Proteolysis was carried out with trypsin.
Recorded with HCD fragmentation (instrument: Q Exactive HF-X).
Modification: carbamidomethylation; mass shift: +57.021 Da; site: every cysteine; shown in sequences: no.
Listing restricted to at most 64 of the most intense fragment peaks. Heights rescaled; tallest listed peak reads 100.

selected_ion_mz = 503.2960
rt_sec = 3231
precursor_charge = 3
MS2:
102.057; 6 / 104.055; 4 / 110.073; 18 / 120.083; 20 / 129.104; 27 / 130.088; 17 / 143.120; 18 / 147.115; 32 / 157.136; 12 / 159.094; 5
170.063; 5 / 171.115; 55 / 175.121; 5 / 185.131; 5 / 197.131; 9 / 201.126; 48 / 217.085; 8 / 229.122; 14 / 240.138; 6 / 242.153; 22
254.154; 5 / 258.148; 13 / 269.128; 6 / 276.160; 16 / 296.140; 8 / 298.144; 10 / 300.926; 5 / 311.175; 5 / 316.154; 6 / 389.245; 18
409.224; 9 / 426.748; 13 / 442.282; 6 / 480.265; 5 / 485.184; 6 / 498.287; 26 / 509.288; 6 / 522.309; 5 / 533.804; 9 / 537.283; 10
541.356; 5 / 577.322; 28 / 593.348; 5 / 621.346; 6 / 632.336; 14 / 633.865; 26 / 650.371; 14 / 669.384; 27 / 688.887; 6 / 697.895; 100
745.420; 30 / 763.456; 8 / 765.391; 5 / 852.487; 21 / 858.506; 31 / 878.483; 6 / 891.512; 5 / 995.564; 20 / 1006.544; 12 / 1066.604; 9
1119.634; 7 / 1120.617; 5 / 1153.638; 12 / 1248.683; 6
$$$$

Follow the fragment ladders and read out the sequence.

A neutral mass of 1506.866 Da follows from the precursor at m/z 503.2960 with charge 3+.

y ladder from the C-terminus, baseline water + proton = 19.018:
y1 147.115: +128.097 = K
y2 276.160: +129.045 = E
y3 389.245: +113.085 = L/I
y5 632.336: +243.091 = possibly D + Q, or E + N, or G + W
y6 745.420: +113.084 = L/I
y7 858.506: +113.086 = L/I
y8 995.564: +137.058 = H
y9 1066.604: +71.040 = A
y10 1153.638: +87.034 = S
The gap from the last y ion to the whole peptide (MH+) is 354.24, which corresponds to an open gap

b series, N-terminal residue first, counted from a proton (1.007):
b2 171.115: +170.108 = possibly A + V, or G + L/I
b3 242.153: +71.038 = A
b(n) 650.371: +408.218 = an open gap
b(n) 763.456: +113.085 = L/I
b(n) 1119.634: +356.178 = an open gap
What is left from the last b ion to MH+ less water: 370.23 = an open gap

Given the precursor mass, the b ion at 242.153 and the y ion at 1153.638 break bonds that are 113.09 apart: L/I

Combined: [gap 170.108]ALSAHLL[gap 243.091]LEK. These steps give only the mass of each gap. Read L as L or I.

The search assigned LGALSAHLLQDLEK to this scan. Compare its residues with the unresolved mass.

LG accounts for the 170.108 gap (calc. 170.106).
QD accounts for the 243.091 gap (calc. 243.086).
Calculated mass 1506.841 Da; observed 1506.866 Da.

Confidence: confident, 99%
Fragment assignments:
102.057	imm. E
110.073	imm. H
129.104	y1-H2O
130.088	y1-NH3
143.120	a2
147.115	y1
157.136	internal AL-CO
171.115	b2
185.131	internal AL
201.126	internal LS
229.122	internal DL
242.153	b3
258.148	y2-H2O
276.160	y2
296.140	internal SAH
389.245	y3
409.224	internal LSAH
498.287	y8++
533.804	y9++
577.322	y10++
632.336	y5
633.865	y11++
650.371	b7
669.384	y12++
688.887	y13-H2O++
697.895	y13++
745.420	y6
763.456	b8
858.506	y7
995.564	y8
1066.604	y9
1119.634	b11
1153.638	y10